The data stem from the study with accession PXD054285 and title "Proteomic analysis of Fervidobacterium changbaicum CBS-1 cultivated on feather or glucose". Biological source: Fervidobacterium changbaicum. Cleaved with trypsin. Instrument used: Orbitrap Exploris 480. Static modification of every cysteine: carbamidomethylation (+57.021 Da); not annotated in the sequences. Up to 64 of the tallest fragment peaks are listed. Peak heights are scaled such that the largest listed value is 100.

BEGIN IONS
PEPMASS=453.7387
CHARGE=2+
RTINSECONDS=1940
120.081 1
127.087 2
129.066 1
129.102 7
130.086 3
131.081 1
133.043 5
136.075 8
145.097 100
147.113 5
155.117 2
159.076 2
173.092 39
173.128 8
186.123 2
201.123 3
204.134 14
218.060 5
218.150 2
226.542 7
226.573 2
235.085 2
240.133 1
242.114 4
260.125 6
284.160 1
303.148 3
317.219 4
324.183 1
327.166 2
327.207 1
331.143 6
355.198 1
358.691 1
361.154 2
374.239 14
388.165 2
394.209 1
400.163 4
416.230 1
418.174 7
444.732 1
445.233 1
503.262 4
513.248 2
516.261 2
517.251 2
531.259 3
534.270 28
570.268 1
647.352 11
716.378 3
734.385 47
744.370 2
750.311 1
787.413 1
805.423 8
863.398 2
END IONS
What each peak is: 147.113 -> y(1) | 204.134 -> y(2) | 317.219 -> y(3) | 374.239 -> y(4) | 534.270 -> y(5) | 647.352 -> y(6) | 324.183 -> y(6)++ | 734.385 -> y(7) | 805.423 -> y(8) | 173.092 -> b(2) | 260.125 -> b(3) | 129.102 -> y(1)-H2O | 130.086 -> y(1)-NH3 | 186.123 -> y(2)-H2O | 716.378 -> y(7)-H2O | 358.691 -> y(7)-H2O++ | 787.413 -> y(8)-H2O | 394.209 -> y(8)-H2O++ | 242.114 -> b(3)-H2O | 355.198 -> b(4)-H2O | 145.097 -> a(2) | 444.732 -> parent-H2O++ | 131.081 -> int(AS-CO) | 159.076 -> int(AS) | 173.128 -> int(SL-CO) | 201.123 -> int(SL) | 218.060 -> int(CG) | 331.143 -> int(LCG) | 361.154 -> int(SLC) | 388.165 -> int(CGLG) | 418.174 -> int(SLCG) | 133.043 -> imm(C(cam)) | 445.233 -> parent-H2O++ iso1
Peptide matches:
  TASLCGLGK	very high, 99%
Formula: C37H67N11O13S
Theoretical neutral mass: 905.4641 Da
Matched intensity: 86%
Protein: 4Fe-4S dicluster domain-containing protein (CBS1_01715, A0ABX5QUE9)
Location: 524-532
Observed mass: 905.463 Da